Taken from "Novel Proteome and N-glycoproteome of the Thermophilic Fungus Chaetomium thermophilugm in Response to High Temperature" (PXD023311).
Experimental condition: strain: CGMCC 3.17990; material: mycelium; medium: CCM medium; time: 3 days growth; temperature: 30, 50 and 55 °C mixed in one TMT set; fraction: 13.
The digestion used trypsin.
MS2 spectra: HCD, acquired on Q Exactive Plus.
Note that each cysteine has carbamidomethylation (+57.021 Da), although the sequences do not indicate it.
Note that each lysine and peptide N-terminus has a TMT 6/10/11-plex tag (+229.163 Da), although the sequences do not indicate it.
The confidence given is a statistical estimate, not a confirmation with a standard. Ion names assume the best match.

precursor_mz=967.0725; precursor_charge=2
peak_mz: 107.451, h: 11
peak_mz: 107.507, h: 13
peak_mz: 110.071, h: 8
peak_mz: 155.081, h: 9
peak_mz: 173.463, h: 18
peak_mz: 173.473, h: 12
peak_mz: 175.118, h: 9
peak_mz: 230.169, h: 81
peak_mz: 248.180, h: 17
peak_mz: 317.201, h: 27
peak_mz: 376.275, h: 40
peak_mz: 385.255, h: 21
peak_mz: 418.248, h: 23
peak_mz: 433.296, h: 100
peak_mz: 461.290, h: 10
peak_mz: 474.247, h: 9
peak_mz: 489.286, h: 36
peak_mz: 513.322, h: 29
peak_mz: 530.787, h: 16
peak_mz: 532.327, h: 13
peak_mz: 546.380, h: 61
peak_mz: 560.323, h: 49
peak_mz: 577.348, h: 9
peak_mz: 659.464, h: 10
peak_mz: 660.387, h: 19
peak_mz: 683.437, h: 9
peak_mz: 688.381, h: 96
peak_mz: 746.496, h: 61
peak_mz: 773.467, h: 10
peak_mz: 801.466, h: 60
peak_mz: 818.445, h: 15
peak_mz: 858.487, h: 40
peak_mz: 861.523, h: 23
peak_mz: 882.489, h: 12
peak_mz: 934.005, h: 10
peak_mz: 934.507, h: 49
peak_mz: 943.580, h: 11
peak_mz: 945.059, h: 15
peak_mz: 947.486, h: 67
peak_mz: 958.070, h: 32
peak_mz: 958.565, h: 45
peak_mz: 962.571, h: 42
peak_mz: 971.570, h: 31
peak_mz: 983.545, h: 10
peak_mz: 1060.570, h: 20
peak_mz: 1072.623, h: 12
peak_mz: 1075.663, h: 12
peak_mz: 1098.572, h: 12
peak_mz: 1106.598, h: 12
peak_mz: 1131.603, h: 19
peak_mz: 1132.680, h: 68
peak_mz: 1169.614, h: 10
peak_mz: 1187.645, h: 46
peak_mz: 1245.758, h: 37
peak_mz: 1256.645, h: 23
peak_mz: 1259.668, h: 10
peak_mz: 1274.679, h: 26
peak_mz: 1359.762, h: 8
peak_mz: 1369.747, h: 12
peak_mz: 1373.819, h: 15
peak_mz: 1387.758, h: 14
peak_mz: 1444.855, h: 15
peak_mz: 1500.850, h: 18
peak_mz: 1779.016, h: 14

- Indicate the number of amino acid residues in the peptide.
  Number of residues: 15.

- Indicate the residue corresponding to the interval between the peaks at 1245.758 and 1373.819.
  The spacing of 128.061 matches glutamine (Q), whose residue mass is 128.059.

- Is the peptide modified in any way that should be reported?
  None.

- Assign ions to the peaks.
  433.30 -> y2, 688.38 -> b5, 230.17 -> whole tag, 1132.68 -> y9, 546.38 -> y3, 746.50 -> y5, 801.47 -> b6, 560.32 -> b4, 1187.65 -> b10, 958.57 -> precursor-NH3++, 962.57 -> y7, 858.49 -> b7, 376.28 -> y1, 1245.76 -> y10, 489.29 -> b3, 958.07 -> precursor-H2O++, 971.57 -> b8, 317.20 -> b1, 1274.68 -> b11, 861.52 -> y6, 418.25 -> b2, 660.39 -> a5, 1500.85 -> b13, 1373.82 -> y11, 1444.86 -> y12, 1387.76 -> b12, 532.33 -> a4, 1369.75 -> b12-H2O, 1075.66 -> y8, 1072.62 -> b9, 943.58 -> a8, 659.46 -> y4, 773.47 -> a6, 461.29 -> a3, 1359.76 -> a12

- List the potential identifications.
  STAAQLGLTDSIIGK
Estimated probability: 99%

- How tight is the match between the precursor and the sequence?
  Calc. m/z 967.0721, error +0.4 ppm.

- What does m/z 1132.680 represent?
  m/z 1132.680 is due to y9, that is, the last 9 residues (GLTDSIIGK), charge 1+.

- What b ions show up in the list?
  b1, b2, b3, b4, b5, b6, b7, b8, b9, b10, b11, b12 and b13.

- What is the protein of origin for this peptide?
  acetyl-CoA C-acyltransferase (CTHT_0045020, G0S994, Chaetomium thermophilum), residues 283 to 297.